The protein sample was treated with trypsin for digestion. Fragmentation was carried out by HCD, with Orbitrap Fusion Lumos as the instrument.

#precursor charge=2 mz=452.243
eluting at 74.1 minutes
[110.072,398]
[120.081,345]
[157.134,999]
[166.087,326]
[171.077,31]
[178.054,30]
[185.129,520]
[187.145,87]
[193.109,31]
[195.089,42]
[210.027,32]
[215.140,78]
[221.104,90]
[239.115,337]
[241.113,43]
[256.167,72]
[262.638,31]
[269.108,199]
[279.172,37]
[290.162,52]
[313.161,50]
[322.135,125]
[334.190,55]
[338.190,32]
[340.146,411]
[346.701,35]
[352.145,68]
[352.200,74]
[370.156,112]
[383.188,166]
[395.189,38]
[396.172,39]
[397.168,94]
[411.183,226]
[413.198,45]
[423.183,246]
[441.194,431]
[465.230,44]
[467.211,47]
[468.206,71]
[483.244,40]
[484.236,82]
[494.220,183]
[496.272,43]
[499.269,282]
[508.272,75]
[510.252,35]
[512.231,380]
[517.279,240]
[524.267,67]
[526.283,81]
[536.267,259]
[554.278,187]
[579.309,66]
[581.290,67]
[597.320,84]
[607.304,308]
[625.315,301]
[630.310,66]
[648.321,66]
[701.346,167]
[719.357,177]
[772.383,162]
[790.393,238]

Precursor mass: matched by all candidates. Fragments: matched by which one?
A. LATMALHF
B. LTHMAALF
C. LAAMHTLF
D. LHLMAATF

The answer is LAAMHTLF, option C. For the b and y ions, the match counts are 4 for A, 9 for B, 12 for C and 2 for D.

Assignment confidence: 99%
Peak assignments: 110.07 = immonium H, 120.08 = immonium F, 157.13 = a2, 166.09 = y1, 185.13 = b2, 187.15 = internal-TL-CO, 215.14 = internal-TL, 221.10 = internal-HT-H2O, 239.12 = internal-HT, 241.11 = internal-MH-CO, 256.17 = b3, 262.64 = b5(2+), 269.11 = internal-MH, 279.17 = y2, 313.16 = b6(2+), 334.19 = internal-HTL-H2O, 340.15 = internal-AMH, 352.15 = internal-MHT-H2O, 352.20 = internal-HTL, 370.16 = internal-MHT, 411.18 = internal-AAMH, 441.19 = internal-AMHT, 483.24 = internal-MHTL, 496.27 = a5, 499.27 = y4-H2O, 517.28 = y4, 524.27 = b5, 597.32 = a6, 607.30 = b6-H2O, 625.32 = b6, 630.31 = y5-H2O, 648.32 = y5, 701.35 = y6-H2O, 719.36 = y6, 772.38 = y7-H2O, 790.39 = y7